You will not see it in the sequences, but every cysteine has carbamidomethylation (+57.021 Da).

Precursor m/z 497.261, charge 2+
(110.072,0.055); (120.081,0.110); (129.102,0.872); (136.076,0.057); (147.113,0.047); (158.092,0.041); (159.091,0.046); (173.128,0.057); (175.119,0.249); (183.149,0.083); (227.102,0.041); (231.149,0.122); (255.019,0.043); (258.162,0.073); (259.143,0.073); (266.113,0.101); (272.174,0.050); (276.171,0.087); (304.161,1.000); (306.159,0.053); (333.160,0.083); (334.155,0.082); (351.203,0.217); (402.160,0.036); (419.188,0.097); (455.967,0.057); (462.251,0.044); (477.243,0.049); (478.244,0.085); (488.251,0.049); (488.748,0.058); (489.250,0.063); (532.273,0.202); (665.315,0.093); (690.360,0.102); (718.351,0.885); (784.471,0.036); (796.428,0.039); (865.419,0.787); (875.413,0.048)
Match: KFWIN(+0.98)ER 99%
Mods: deamidation on N5; Chemical formula: C47H68N12O12; Share of listed intensity explained: 65%; Protein's organism: Homo sapiens; Observed mass: 992.507 Da
Annotated peaks:
304.161 y2
718.351 y5
865.419 y6
175.119 y1
532.273 y4
120.081 immonium F
690.360 b5
419.188 y3
276.171 b2
334.155 internal FW
258.162 b2-18
259.143 b2-17
489.250 precursor-17^2 isotope
488.748 precursor-17^2
306.159 internal FW-28
488.251 precursor-18^2
159.091 immonium W
462.251 b3
158.092 y1-17
402.160 y3-17

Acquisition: The sample comes from Homo sapiens. Digestion protease: trypsin. MS/MS fragmentation: HCD.